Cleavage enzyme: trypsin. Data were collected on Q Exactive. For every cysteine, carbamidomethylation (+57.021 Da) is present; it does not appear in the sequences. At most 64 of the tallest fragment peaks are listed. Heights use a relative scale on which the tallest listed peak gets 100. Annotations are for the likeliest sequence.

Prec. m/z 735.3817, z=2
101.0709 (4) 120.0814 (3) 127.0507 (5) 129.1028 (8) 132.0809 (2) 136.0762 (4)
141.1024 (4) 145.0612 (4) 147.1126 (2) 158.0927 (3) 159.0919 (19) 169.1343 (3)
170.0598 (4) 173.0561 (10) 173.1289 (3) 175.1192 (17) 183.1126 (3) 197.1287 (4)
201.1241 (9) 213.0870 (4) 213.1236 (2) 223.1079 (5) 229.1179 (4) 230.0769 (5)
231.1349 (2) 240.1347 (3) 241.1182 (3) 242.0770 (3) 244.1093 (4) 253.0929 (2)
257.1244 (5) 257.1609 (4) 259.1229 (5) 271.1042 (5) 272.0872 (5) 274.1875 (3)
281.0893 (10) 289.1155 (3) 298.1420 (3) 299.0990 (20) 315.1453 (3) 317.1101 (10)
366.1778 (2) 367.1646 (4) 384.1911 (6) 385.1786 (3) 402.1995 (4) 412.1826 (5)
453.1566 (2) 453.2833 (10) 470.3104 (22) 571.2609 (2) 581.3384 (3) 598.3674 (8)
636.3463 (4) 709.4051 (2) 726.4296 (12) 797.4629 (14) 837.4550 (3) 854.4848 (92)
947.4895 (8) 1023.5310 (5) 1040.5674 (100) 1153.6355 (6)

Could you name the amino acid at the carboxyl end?
The residue is arginine (R).

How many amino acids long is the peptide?
14 amino acid residues.

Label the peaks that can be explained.
1040.5674 -> y(9); 854.4848 -> y(8); 470.3104 -> y(4); 299.0990 -> b(4)-18; 159.0919 -> immonium W; 175.1192 -> y(1); 797.4629 -> y(7); 726.4296 -> y(6); 173.0561 -> b(2); 453.2833 -> y(4)-17; 317.1101 -> b(4); 201.1241 -> int. SI; 598.3674 -> y(5); 1153.6355 -> y(10); 230.0769 -> b(3); 257.1244 -> int. QQ; 412.1826 -> b(5)-18; 1023.5310 -> y(9)-17; 244.1093 -> int. WG; 257.1609 -> y(2)-17; 145.0612 -> a(2); 197.1287 -> int. PV; 101.0709 -> immonium Q; 173.1289 -> int. SI-28; 315.1453 -> int. WGA; 169.1343 -> int. PV-28; 274.1875 -> y(2); 581.3384 -> y(5)-17; 183.1126 -> int. SI-18; 158.0927 -> y(1)-17; 837.4550 -> y(8)-17; 289.1155 -> a(4); 709.4051 -> y(6)-17

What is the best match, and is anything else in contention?
1. GDGSIWGAQQPVVR, 99%

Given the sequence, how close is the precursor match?
The error is +4.5 ppm relative to the theoretical m/z of 735.3784.

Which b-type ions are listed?
b2, b3 and b4.

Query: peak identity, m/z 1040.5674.
The ion observed at m/z 1040.5674 is y(9). It represents the last 9 residues (WGAQQPVVR), charge 1+.

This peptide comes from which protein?
Endonuclease/exonuclease/phosphatase domain-containing protein (HMPREF9195_00879, A0AA87NV39, Treponema medium), residues 794 to 807.